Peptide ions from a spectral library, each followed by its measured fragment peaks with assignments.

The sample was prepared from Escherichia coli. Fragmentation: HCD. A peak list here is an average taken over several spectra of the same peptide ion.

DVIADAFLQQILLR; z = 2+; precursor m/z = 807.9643
120.081	165	immonium F
129.102	47	?
136.076	51	?
157.134	93	internal IA-CO
175.119	479	y1
185.129	128	internal IA
187.108	819	a2
215.103	999	b2
219.113	49	internal AF
257.125	66	internal QQ
258.108	110	internal ADA
271.177	49	y2-NH3
283.165	51	?
288.203	281	y2
300.156	312	internal IAD
328.187	430	b3
334.140	98	internal DAF
353.182	52	?
371.192	65	internal IADA
373.135	48	?
399.225	108	b4
401.168	48	?
401.287	292	y3
405.176	67	internal ADAF
447.224	54	internal DAFL
472.203	71	?
514.252	90	b5
514.371	165	y4
585.287	118	b6
642.430	267	y5
732.359	85	b7
753.464	74	y6-NH3
770.489	545	y6
845.453	66	?
883.573	619	y7
1030.641	654	y8
1101.681	490	y9
1216.706	628	y10
1287.743	716	y11
1400.826	113	y12
Posterior probability: 99%

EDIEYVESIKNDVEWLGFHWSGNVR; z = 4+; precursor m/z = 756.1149
211.145	164	?
212.104	216	?
215.140	191	?
217.135	143	?
227.066	140	b2-H2O
229.156	999	?
230.115	139	?
235.145	146	internal YV-CO
244.131	160	?
245.078	259	b2
245.130	159	?
263.140	127	internal YV
312.156	282	?
326.209	126	?
340.152	196	b3-H2O
344.183	126	?
360.193	290	?
428.216	189	y7++
445.193	117	?
469.195	194	b4-H2O
500.215	335	?
530.262	170	y9++
532.284	211	y5
606.316	115	?
679.844	134	y11++
718.367	396	y6
752.706	116	?
758.377	149	y19+++
773.388	133	?
791.399	187	y20+++
845.755	169	y21+++
855.424	273	y7
883.449	128	?
908.435	125	y15++
972.469	172	?
1059.515	405	y9
1073.032	145	?
1085.637	254	?
1132.639	333	?
1172.594	115	y10
Posterior probability: 99%

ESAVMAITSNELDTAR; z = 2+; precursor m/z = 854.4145
143.118	55	?
175.120	120	y1
199.072	107	b2-H2O
203.085	67	internal MA
217.083	47	b2
224.104	120	?
231.117	47	internal VM
246.157	46	y2
252.099	47	?
258.146	85	internal SAV
270.109	344	b3-H2O
288.120	434	b3
341.183	165	?
347.205	296	y3
359.194	139	a4
369.178	188	b4-H2O
371.177	45	?
387.188	175	b4
401.151	48	?
419.160	42	?
458.226	49	?
460.224	44	?
462.233	87	y4
472.188	45	?
490.198	67	?
500.218	95	b5-H2O
518.229	44	b5
571.256	88	b6-H2O
575.317	101	y5
589.266	85	b6
704.359	61	y6
818.403	137	y7
905.435	379	y8
988.471	45	y9-H2O
989.462	48	y9-NH3
1006.483	999	y9
1119.567	566	y10
1190.605	659	y11
1321.645	599	y12
1420.715	65	y13
Posterior probability: 99%

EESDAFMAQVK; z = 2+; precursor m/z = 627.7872
101.071	341	immonium Q
102.055	290	a1
104.053	163	immonium M
110.072	728	?
120.081	407	immonium F
129.066	173	?
129.102	720	y1-H2O
130.086	373	y1-NH3
136.076	419	?
147.113	615	y1
156.077	439	?
166.061	276	?
175.119	411	?
185.165	155	?
195.076	227	?
197.128	185	?
203.066	210	internal SD
209.104	236	?
213.087	510	?
231.097	538	a2
241.082	504	b2-H2O
242.150	234	?
246.181	250	y2
259.092	210	b2
274.103	172	internal SDA
284.124	228	?
328.113	152	b3-H2O
331.143	154	internal MAQ
402.234	346	?
425.130	225	?
443.141	410	b4-H2O
445.277	386	y4
464.722	999	?
514.178	213	b5-H2O
576.318	509	y5
645.320	297	?
723.385	461	y6
794.425	233	y7
831.386	332	?
996.481	267	y9
Posterior probability: 99%

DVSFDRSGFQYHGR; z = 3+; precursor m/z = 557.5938
120.081	101	immonium F
127.087	63	?
129.102	184	?
130.087	55	?
136.076	80	immonium Y
142.087	75	?
147.113	74	?
159.092	41	?
171.113	29	?
175.119	80	y1
187.108	869	a2
197.128	18	?
201.124	40	?
207.114	40	?
215.103	121	b2
244.131	17	?
246.182	60	?
351.190	40	y3-H2O
369.198	62	y3
486.229	36	y12+++
507.269	20	?
532.264	70	y4
554.276	118	y9++
611.789	69	y10++
660.321	34	y5
685.323	182	y11++
720.328	144	b6
728.840	999	y12++
783.367	77	?
951.444	36	y8
Posterior probability: 99%

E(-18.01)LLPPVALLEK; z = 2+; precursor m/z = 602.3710
101.071	181	?
102.055	196	immonium E
110.071	567	?
120.081	999	?
129.102	660	y1-H2O
130.087	446	y1-NH3
136.076	512	?
143.118	178	?
147.113	658	y1
157.134	355	?
158.093	168	?
159.092	202	?
169.134	322	?
171.113	156	?
173.092	155	?
175.119	696	?
183.149	341	?
185.129	362	?
197.128	516	a2
199.181	181	?
211.145	205	?
221.129	261	?
227.176	141	?
233.165	195	?
258.145	174	y2-H2O
261.160	138	?
268.165	348	internal PVA
294.182	163	internal PPV
365.220	275	internal PPVA
381.250	287	internal PVAL
385.246	289	y7++
389.242	160	y3
433.772	310	y8++
483.223	177	?
573.364	291	y5
672.429	182	y6
769.482	532	y7
832.456	577	?
854.451	169	?
866.538	342	y8
Posterior probability: 99%